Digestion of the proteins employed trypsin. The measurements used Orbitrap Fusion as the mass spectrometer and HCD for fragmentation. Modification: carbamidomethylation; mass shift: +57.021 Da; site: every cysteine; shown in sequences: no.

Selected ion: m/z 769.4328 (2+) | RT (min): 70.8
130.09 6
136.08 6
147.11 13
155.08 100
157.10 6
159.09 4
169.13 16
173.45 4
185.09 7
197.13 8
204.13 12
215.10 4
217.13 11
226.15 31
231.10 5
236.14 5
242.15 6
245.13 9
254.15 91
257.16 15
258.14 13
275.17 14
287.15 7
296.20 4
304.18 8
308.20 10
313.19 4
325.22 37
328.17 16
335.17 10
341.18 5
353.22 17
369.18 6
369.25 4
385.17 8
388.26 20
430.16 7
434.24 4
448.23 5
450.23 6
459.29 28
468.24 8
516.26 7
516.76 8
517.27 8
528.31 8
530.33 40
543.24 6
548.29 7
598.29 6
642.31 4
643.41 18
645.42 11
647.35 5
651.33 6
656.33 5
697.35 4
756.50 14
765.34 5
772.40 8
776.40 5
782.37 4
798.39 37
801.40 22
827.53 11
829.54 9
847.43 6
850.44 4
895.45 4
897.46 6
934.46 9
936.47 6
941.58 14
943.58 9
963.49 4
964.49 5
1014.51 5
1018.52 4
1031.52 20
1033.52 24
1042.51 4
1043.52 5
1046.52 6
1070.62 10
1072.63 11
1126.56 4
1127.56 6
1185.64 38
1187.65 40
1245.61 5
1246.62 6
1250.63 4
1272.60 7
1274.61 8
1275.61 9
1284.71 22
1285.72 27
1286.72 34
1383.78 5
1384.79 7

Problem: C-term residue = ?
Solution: Lysine, K.

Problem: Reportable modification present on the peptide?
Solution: No modifications to list.

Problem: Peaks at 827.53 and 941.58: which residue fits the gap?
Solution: Spacing 114.05 -> asparagine (N), residue mass 114.04.

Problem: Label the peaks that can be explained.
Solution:
130.09: y1-NH3
147.11: y1
155.08: b2
169.13: internal PV-CO
197.13: internal PV
215.10: internal VD
226.15: a3
236.14: b3-H2O
242.15: internal LQ
254.15: b3
257.16: y2-H2O
258.14: y2-NH3
275.17: y2
296.20: internal PVV
313.19: internal ALQ
325.22: a4
353.22: b4
369.25: internal ALIA
388.26: y3
430.16: internal DENA
450.23: b5-H2O
459.29: y4
468.24: b5
530.33: y5
643.41: y6
756.50: y7
765.34: b8-NH3
782.37: b8
827.53: y8
895.45: b9
941.58: y9
1070.62: y10
1185.64: y11
1284.71: y12
1285.72: y12 13C
1286.72: y12 13C2
1383.78: y13
1384.79: y13 13C

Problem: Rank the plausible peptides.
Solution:
  GPVVDENALIAALQK, probability 0.99

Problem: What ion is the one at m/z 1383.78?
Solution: m/z 1383.78 corresponds to y13, i.e. the last 13 residues (VVDENALIAALQK), charge 1+.